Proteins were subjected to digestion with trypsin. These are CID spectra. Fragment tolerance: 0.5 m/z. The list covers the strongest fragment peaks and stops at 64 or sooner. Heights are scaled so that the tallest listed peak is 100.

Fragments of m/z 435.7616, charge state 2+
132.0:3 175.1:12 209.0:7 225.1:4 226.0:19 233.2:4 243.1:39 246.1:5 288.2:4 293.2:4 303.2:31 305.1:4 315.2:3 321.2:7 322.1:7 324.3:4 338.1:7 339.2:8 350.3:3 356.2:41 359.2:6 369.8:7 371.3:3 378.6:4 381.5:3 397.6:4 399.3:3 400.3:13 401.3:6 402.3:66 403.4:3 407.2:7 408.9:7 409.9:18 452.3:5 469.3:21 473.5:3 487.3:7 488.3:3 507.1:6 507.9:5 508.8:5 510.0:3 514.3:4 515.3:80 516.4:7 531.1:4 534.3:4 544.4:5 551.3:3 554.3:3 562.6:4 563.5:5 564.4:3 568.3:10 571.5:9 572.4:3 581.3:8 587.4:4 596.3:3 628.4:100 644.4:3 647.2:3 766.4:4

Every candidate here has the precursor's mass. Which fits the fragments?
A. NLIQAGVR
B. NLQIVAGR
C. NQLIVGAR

The answer is NQLIVGAR, option C. Matched b and y ions: 5 for A, 9 for B and 11 for C.

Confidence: very high, 99%
Fragment annotation: y1 (175.1) | b2-H2O (225.1) | b2-NH3 (226.0) | b2 (243.1) | y2 (246.1) | y3 (303.2) | b3-H2O (338.1) | b3-NH3 (339.2) | b3 (356.2) | y4 (402.3) | y4 isotope (403.4) | b4-NH3 (452.3) | b4 (469.3) | y5 (515.3) | y5 isotope (516.4) | b5-NH3 (551.3) | b5 (568.3) | y6 (628.4)